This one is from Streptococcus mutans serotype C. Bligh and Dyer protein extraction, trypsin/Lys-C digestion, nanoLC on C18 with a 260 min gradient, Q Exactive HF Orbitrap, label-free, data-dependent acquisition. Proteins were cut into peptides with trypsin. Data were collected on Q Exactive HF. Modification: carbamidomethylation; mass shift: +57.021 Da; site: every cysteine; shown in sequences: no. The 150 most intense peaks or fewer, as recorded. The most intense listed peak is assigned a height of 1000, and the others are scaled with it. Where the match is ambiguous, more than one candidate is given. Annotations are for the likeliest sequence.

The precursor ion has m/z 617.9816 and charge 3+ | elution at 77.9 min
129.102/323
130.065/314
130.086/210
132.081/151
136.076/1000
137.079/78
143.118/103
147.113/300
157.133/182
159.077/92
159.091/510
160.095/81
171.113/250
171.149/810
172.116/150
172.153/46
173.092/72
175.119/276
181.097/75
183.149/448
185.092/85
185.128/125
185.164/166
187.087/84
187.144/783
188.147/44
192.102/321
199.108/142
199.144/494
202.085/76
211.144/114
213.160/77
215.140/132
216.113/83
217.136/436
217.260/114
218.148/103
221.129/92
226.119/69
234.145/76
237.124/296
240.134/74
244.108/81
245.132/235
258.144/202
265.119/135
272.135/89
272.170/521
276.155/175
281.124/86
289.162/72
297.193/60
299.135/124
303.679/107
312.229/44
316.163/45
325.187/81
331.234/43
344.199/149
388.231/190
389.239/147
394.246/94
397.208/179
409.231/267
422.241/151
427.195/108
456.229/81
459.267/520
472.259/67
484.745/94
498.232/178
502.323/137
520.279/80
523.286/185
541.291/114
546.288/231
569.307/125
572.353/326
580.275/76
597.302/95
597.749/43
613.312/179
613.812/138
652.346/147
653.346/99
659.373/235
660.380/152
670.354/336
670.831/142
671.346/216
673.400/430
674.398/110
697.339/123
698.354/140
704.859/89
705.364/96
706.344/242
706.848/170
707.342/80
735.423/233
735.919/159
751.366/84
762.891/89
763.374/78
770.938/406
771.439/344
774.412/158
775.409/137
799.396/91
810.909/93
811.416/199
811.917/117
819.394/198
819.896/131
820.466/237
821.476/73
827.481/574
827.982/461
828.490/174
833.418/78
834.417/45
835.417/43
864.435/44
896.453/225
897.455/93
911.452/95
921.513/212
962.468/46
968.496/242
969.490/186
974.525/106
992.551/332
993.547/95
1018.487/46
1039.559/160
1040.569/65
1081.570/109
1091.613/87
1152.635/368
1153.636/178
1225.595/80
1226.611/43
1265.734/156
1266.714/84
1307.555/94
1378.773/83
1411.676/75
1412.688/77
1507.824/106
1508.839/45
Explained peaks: y1 +K = 147.11, y2 +S = 234.15, y3 +Y = 397.21, y3²⁺ = 199.11, y6 +GMI = 698.35, y7 +T = 799.40, y8 +P = 896.45, b2 +MI = 245.13, b3 +V = 344.20, y1-H2O = 129.10, y1-NH3 = 130.09, a2 = 217.14, Y immonium = 136.08, Y immonium 13C = 137.08, y8 13C = 897.46
Candidates:
  MIVLNSPSNPTGMIYSK (highly likely, 90%)
Mass error: -2.2 ppm
Bond coverage: 8 of 16
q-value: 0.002
Source protein: Asparagine--oxo-acid transaminase (aspB, Q8DTM1)
Residues: 168-184
Protein's organism: Streptococcus mutans
Observed mass: 1850.923 Da
Order not shown by the fragments: M1-I2, L4-N9, G12-I14